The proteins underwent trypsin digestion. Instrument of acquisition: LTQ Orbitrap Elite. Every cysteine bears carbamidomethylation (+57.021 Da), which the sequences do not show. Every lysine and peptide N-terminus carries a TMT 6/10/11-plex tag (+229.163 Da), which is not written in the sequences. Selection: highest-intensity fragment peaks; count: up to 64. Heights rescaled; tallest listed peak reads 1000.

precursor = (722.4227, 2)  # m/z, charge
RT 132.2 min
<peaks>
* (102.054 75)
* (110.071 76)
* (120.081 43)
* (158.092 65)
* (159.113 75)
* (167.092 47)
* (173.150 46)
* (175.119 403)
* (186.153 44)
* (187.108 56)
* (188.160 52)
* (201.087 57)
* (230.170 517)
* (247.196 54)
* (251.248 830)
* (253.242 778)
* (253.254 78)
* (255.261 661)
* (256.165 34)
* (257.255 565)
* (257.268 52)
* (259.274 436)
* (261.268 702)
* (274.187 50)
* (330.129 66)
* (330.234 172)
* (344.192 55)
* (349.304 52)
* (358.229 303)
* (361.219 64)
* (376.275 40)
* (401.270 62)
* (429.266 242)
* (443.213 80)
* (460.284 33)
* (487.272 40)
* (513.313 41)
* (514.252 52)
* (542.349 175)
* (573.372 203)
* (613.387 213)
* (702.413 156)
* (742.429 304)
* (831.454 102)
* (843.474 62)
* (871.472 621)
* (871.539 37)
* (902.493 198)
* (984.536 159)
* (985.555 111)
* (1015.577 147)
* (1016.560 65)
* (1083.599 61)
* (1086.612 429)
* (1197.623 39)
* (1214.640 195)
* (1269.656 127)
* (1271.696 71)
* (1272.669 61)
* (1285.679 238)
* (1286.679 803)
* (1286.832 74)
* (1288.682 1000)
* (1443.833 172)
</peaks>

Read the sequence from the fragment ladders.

Precursor m/z 722.4227 at 2+ works out to 1442.831 Da neutral mass.

Start at 19.018 (water plus a proton) and follow the y series from the C-terminus:
y1 175.119: +156.101 = R
y2 274.187: +99.068 = V
y3 361.219: +87.032 = S
y4 460.284: +99.065 = V
y5 573.372: +113.088 = L/I
y6 702.413: +129.041 = E
y7 831.454: +129.041 = E
y8 902.493: +71.039 = A
y9 1015.577: +113.084 = L/I
y10 1086.612: +71.035 = A
Delta mass, final y ion to intact peptide (MH+): 357.23 = Q with the terminal +229.16

b series read N-terminus first; origin at a proton (1.007):
b1 358.229: +357.222 = Q with the terminal +229.16
b2 429.266: +71.037 = A
b3 542.349: +113.083 = L/I
b4 613.387: +71.038 = A
b5 742.429: +129.042 = E
b6 871.472: +129.043 = E

The sequence assigned to this spectrum is QALAEELVSVR, and its computed mass is 1442.830 Da. Caveat: nothing in these steps tells L from I.

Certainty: near certain
Peaks accounted for:
mz,ion
102.05,imm(E)
158.09,y1-NH3
175.12,y1
230.17,cleaved tag
256.17,int. ALA
274.19,y2
330.13,int. AEE
330.23,a1
344.19,y3-NH3
358.23,b1
361.22,y3
401.27,a2
429.27,b2
443.21,int. LAEE
460.28,y4
542.35,b3
573.37,y5
613.39,b4
702.41,y6
742.43,b5
831.45,y7
843.47,a6
871.47,b6
902.49,y8
1015.58,y9
1086.61,y10
1443.83,p